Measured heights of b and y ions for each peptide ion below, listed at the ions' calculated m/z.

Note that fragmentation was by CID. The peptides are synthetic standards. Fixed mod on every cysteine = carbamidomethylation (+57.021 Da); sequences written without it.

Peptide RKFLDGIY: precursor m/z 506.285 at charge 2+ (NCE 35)
(830.488,42.0) b7
(717.404,20.0) b6
(660.383,50.0) b5
(545.356,18.0) b4
(432.272,14.0) b3
(428.234,18.0) y7 2+
(415.748,100.0) b7 2+
(359.206,6.0) b6 2+
(352.187,2.0) y3
(330.695,22.0) b5 2+
(295.165,4.0) y2
(285.203,4.0) b2
(182.081,22.0) y1

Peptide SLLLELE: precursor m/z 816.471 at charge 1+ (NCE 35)
(669.418,100.0) b6
(616.355,10.0) y5
(556.334,54.0) b5
(503.271,9.0) y4
(427.292,10.0) b4
(390.187,3.0) y3
(314.207,7.0) b3
(261.145,2.0) y2

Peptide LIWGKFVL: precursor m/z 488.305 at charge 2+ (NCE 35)
(844.508,25.0) b7
(749.434,100.0) y6
(745.440,3.0) b6
(598.371,2.0) b5
(563.355,12.0) y5
(470.276,11.0) b4
(431.763,2.0) y7 2+
(422.758,8.0) b7 2+
(413.255,5.0) b3
(378.239,2.0) y3
(375.221,23.0) y6 2+
(231.170,2.0) y2
(227.175,36.0) b2

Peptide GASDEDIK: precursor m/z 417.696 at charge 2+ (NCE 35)
(706.325,100.0) y6
(688.278,14.8) b7
(619.293,14.8) y5
(575.194,14.8) b6
(504.266,6.2) y4
(460.167,3.7) b5
(389.185,14.8) y7 2+
(375.224,7.4) y3
(353.666,25.9) y6 2+
(331.125,3.7) b4
(310.150,2.5) y5 2+
(260.197,24.7) y2
(216.098,23.5) b3
(147.113,16.1) y1
(129.066,24.7) b2

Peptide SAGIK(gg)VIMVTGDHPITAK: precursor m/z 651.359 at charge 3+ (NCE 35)
(1286.677,1.7) b12
(1282.682,3.4) y12
(1169.598,3.4) y11
(1114.629,1.7) b10
(1038.558,5.2) y10
(1013.581,5.2) b9
(939.489,17.2) y9
(933.019,5.2) y17 2+
(914.513,6.9) b8
(903.483,10.3) b17 2+
(897.501,34.5) y16 2+
(868.990,10.3) y15 2+
(867.964,5.2) b16 2+
(838.442,22.4) y8
(817.440,5.2) b15 2+
(812.448,100.0) y14 2+
(783.472,15.5) b7
(781.420,5.2) y7
(760.898,3.4) b14 2+
(712.372,5.2) b13 2+
(691.379,29.3) y13 2+
(670.388,5.2) b6
(666.393,6.9) y6
(641.845,44.8) y12 2+
(586.329,10.3) b11 2+
(585.303,15.5) y11 2+
(571.320,10.3) b5
(557.818,6.9) b10 2+
(529.334,17.2) y5
(519.783,8.6) y10 2+
(470.248,22.4) y9 2+
(457.760,3.4) b8 2+
(432.282,1.7) y4
(419.725,6.9) y8 2+
(391.214,3.4) y7 2+
(333.700,8.6) y6 2+
(329.182,6.9) b4
(319.198,5.2) y3
(216.098,5.2) b3

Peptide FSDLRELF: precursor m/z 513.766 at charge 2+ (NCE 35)
(879.457,14.0) y7
(861.446,100.0) b7
(792.425,53.0) y6
(748.362,11.0) b6
(677.398,13.0) y5
(619.320,9.0) b5
(564.314,15.0) y4
(463.219,4.0) b4
(440.232,5.0) y7 2+
(431.227,52.0) b7 2+
(408.213,7.0) y3
(396.716,2.0) y6 2+
(374.685,4.0) b6 2+
(350.135,9.0) b3
(310.164,3.0) b5 2+
(279.170,4.0) y2
(235.108,16.0) b2
(166.086,33.0) y1

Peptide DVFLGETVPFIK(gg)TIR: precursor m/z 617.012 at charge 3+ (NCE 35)
(988.594,9.0) y7
(861.435,3.0) b8
(817.967,73.0) y13 2+
(762.367,2.0) b7
(744.473,26.0) y5
(730.893,2.0) b12 2+
(687.891,100.0) y11 2+
(661.319,2.0) b6
(659.380,8.0) y10 2+
(631.389,3.0) y4
(594.859,7.0) y9 2+
(544.335,9.0) y8 2+
(532.277,3.0) b5
(494.801,34.0) y7 2+
(475.255,12.0) b4
(446.274,1.0) y6 2+
(389.251,2.0) y3
(372.740,2.0) y5 2+
(362.171,18.0) b3
(316.198,2.0) y4 2+
(215.103,7.0) b2

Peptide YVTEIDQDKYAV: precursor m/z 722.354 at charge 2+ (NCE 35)
(1326.621,12.0) b11
(1255.584,29.0) b10
(1181.568,16.0) y10
(1092.521,15.0) b9
(1080.521,4.0) y9
(964.426,6.0) b8
(951.478,9.0) y8
(849.399,4.0) b7
(838.394,18.0) y7
(663.814,100.0) b11 2+
(640.822,11.0) y11 2+
(628.296,29.0) b10 2+
(606.313,15.0) b5
(595.309,6.0) y5
(591.288,11.0) y10 2+
(546.764,2.0) b9 2+
(493.229,5.0) b4
(480.282,4.0) y4
(364.187,3.0) b3
(352.187,3.0) y3
(263.139,5.0) b2